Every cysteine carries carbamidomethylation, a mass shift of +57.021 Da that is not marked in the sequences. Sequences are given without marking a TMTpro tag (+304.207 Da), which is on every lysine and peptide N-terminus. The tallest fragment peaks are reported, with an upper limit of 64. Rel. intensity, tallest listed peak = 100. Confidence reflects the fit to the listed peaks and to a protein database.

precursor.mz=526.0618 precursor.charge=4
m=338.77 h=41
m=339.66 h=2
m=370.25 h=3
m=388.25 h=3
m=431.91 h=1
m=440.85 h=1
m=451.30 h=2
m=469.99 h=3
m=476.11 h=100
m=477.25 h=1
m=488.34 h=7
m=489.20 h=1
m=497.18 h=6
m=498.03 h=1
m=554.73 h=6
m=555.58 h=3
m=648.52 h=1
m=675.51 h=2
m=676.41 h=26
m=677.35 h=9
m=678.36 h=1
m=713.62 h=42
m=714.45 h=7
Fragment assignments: 338.77 is y3^2; 451.30 is y1; 488.34 is b6-H2O^2; 497.18 is b6^2; 676.41 is y3; 677.35 is y3 13C; 713.62 is b7^2
Rank 1: MPEMSIKPQK (prob. 0.90)
Modified residues: only the fixed ones
Elemental formula: C75[13C]21H164N16[15N]6O24S2
Matched intensity: 50%
From protein: Neuroblast differentiation-associated protein AHNAK (AHNAK, Q09666)
Position in protein: 1441-1450
Species: Homo sapiens
Precursor neutral mass: 2100.218 Da
Order taken from the database: M1-I6, P8-Q9

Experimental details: Organism(s): Homo sapiens. Experimental condition: strain: HEK293A; material: cells; extract: streptavidin pulldown of biotinylated proteins; multiplexed conditions: Galphaq(Q209L)-TurboID, Galphaq(wild type)-TurboID, TurboID-CaaX control. Digestion was done with trypsin. The spectra come from Orbitrap Fusion, and fragmentation was by CID. Fragment masses are of low resolution, good to about 0.5 m/z.